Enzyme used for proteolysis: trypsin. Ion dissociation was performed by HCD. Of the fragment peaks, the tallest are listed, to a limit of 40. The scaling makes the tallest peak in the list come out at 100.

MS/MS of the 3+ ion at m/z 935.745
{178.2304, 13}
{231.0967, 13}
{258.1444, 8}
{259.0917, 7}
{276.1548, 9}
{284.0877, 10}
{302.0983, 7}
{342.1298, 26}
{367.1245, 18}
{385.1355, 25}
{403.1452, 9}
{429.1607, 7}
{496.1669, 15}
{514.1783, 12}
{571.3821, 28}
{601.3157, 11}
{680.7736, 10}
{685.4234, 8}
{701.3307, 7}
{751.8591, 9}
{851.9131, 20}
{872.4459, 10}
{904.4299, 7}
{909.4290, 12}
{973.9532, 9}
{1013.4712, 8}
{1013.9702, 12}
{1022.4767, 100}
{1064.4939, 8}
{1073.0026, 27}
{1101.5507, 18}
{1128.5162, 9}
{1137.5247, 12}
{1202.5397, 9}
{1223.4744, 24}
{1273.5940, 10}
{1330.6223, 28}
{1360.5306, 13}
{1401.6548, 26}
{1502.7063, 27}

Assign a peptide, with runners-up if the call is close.
EGDTEETPEDSLTAGGDTGGREPVEEK
Confidence: firm

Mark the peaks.
1022.4767  y(20)++
1330.6223  y(13)+
1073.0026  y(21)++
1502.7063  y(15)+
1401.6548  y(14)+
342.1298  internal PED
385.1355  b(4)-H2O+
851.9131  y(17)++
1101.5507  y(10)+
231.0967  internal TE
909.4290  y(18)++
1137.5247  y(22)++
1013.9702  y(20)-NH3++
514.1783  b(5)-H2O+
601.3157  y(5)+
284.0877  b(3)-H2O+
1273.5940  y(12)+
276.1548  y(2)+
973.9532  y(19)++
751.8591  y(15)++
403.1452  b(4)+
1128.5162  y(22)-H2O++
1064.4939  y(21)-NH3++
1013.4712  y(20)-H2O++
258.1444  y(2)-H2O+
701.3307  y(14)++
302.0983  b(3)+
429.1607  internal PEDS
259.0917  internal EE

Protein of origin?
General transcription factor 3C polypeptide 4 (Gtf3c4, Q8BMQ2), residues 637 to 663.

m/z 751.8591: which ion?
m/z 751.8591 = y(15)++; the last 15 residues (TAGGDTGGREPVEEK), charge 2+.